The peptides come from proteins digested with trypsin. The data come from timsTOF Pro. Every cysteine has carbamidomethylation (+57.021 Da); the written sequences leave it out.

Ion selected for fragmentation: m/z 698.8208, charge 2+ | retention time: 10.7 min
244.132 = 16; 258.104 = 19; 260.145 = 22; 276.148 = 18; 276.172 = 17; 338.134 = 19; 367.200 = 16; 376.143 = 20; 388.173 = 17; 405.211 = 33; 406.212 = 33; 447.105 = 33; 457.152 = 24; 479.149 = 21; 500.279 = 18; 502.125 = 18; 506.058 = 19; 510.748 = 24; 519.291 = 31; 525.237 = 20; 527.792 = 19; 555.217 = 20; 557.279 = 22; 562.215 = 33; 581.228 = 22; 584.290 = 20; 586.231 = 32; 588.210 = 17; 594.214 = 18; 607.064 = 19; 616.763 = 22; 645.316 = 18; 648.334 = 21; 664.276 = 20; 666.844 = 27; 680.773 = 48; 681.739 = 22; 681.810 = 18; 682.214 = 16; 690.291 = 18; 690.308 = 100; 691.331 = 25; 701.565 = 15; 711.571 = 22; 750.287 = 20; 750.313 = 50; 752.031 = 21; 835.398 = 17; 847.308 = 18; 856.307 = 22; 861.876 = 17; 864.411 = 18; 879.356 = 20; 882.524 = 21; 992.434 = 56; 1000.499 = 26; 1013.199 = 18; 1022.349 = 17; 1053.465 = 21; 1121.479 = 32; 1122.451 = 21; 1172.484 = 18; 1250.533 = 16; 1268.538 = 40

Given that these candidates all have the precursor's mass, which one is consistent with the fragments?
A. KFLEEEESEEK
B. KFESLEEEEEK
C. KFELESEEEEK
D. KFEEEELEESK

Chosen: C (KFELESEEEEK). Matches among the b and y ions: 6 for A, 6 for B, 8 for C and 6 for D.

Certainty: 99%
Assigned peaks:
750.31 y6
879.36 y7
992.43 y8
1268.54 y10
276.17 b2
405.21 b3
1121.48 b9
1250.53 b10
388.17 y3-NH3
500.28 b4-H2O
616.76 b10-H2O^2
690.31 prec-NH3^2